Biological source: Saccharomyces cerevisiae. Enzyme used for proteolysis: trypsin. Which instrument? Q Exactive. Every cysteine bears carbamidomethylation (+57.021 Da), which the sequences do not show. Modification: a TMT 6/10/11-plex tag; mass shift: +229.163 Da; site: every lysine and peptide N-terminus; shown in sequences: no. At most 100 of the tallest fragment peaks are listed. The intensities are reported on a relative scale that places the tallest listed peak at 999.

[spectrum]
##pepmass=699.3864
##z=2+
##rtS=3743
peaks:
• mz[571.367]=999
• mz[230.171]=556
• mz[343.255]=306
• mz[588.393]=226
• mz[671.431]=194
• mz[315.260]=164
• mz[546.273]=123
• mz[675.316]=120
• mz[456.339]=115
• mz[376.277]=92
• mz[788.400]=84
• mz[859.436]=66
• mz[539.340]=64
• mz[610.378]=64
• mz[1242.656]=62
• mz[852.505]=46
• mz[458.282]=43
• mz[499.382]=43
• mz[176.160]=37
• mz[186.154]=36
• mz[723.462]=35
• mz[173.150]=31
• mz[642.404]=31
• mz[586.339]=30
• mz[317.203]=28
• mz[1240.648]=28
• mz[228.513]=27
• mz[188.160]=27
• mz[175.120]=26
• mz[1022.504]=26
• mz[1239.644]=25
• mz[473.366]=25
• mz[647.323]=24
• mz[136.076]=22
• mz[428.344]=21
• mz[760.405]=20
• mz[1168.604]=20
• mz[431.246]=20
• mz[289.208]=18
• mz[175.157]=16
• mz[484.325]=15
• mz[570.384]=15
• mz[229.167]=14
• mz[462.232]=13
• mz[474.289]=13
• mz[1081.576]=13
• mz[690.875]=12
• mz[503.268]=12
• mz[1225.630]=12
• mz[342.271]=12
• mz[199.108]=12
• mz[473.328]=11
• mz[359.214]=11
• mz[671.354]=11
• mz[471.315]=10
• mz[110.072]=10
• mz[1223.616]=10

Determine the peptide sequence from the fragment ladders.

For the precursor at m/z 699.3864 in charge state 2+, the neutral mass is 1396.758 Da.

Beginning at water plus a proton (19.018), read the y ions from the C-terminus:
y1 376.277: +357.259 = K(+229.16)
y2 539.340: +163.063 = Y
y3 610.378: +71.038 = A
y4 723.462: +113.084 = L/I
y5 852.505: +129.043 = E
y7 1081.576: +229.071 = perhaps D + N (order unknown)
Whole peptide (MH+) minus the last y ion: 316.19 = S with the terminal +229.16

b series, read from the N-terminus, starting from a proton (1.007):
b1 317.203: +316.196 = S with the terminal +229.16
b2 431.246: +114.043 = N
b3 546.273: +115.027 = D
b4 675.316: +129.043 = E
b5 788.400: +113.084 = L/I
b6 859.436: +71.036 = A
b7 1022.504: +163.068 = Y
From: last b ion; to: whole peptide (MH+ - H2O); difference: 357.25 = K(+229.16)

The spectrum is assigned to SNDEIAYK, calculated mass 1396.760 Da. The steps do not tell L from I, so the letters chosen there are not shown by the ladders.

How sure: 0.99
What each peak is:
- y1, 376.277
- y2, 539.340
- y3, 610.378
- y4, 723.462
- y5, 852.505
- y7, 1081.576
- b1, 317.203
- b2, 431.246
- b3, 546.273
- b4, 675.316
- b5, 788.400
- b6, 859.436
- b7, 1022.504
- a1, 289.208
- a4, 647.323
- a5, 760.405
- precursor-NH3²⁺, 690.875
- immonium Y, 136.076
- tag ion, 230.171